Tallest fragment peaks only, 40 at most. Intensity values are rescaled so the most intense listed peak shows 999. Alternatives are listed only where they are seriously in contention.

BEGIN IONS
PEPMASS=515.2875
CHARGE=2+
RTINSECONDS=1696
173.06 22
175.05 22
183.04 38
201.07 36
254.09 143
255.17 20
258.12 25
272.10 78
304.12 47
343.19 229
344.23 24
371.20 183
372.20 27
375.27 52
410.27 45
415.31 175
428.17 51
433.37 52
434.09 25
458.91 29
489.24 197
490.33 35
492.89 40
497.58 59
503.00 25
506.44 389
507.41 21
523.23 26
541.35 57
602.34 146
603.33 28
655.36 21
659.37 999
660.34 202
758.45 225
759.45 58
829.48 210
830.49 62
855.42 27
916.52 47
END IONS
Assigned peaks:
- y1 +R, 175.05
- y2 +E, 304.12
- y3 +A, 375.27
- y4 +N, 489.24
- y5 +L, 602.34
- y6 +G, 659.37
- y7 +V, 758.45
- y8 +A, 829.48
- y8^2, 415.31
- y9 +S, 916.52
- y9^2, 458.91
- b2 +LS, 201.07
- b3 +A, 272.10
- b4 +V, 371.20
- b5 +G, 428.17
- b6 +L, 541.35
- b7 +N, 655.36
- b9 +AE, 855.42
- b2-18, 183.04
- b3-18, 254.09
- b5-18, 410.27
- a2, 173.06
- a4, 343.19
- prec-18^2, 506.44
- b4 13C, 372.20
- y4 13C, 490.33
- y5 13C, 603.33
- y6 13C, 660.34
- y7 13C, 759.45
- y8 13C, 830.49
Rank 1: LSAVGLNAER
Match probability: 99%
Runners-up: none
Formula: C43H76N14O15
Calculated mass: 1028.5615 Da
Share of listed intensity explained: 92%
Residues the ladder does not order: none

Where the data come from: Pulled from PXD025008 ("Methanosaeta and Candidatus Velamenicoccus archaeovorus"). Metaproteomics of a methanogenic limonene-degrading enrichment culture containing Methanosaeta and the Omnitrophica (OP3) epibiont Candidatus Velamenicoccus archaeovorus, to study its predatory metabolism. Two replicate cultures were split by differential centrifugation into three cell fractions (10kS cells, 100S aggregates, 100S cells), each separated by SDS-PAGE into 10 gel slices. Digestion was done with trypsin. For these measurements the instrument was LTQ Orbitrap Velos and fragmentation was done by CID. Fragments were measured at unit resolution, so match them within 0.5 m/z.